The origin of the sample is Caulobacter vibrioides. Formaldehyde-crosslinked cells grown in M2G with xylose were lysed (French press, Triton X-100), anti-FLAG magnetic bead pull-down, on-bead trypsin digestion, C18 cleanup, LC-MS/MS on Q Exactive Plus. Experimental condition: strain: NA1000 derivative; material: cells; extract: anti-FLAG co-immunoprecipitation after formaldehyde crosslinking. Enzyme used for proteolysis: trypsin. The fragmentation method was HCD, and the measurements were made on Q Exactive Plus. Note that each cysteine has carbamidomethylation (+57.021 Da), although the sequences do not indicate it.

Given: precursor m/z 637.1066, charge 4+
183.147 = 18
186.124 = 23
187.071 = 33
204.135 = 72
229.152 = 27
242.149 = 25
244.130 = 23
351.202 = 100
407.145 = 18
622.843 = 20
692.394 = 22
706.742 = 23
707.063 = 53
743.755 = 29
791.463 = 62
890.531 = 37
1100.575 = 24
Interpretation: ADLQAALRAPIYEDKVVDLIFGK (90%)
Mods: none
Elemental formula: C117H189N29O34
Precursor mass error: +0.8 ppm
Share of listed intensity explained: 72%
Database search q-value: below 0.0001
Protein match: Trigger factor (tig, B8GX17)
Residues the ladder does not order: A1-D2, L3-Q4, A5-K15, D18-I20, G22-K23
Fragment annotation: 186.124 y2-H2O | 187.071 b2 | 204.135 y2 | 242.149 internal-LQ | 244.130 internal-DK | 351.202 y3 | 622.843 y11-H2O²⁺ | 692.394 y6 | 706.742 y19³⁺ | 791.463 y7 | 890.531 y8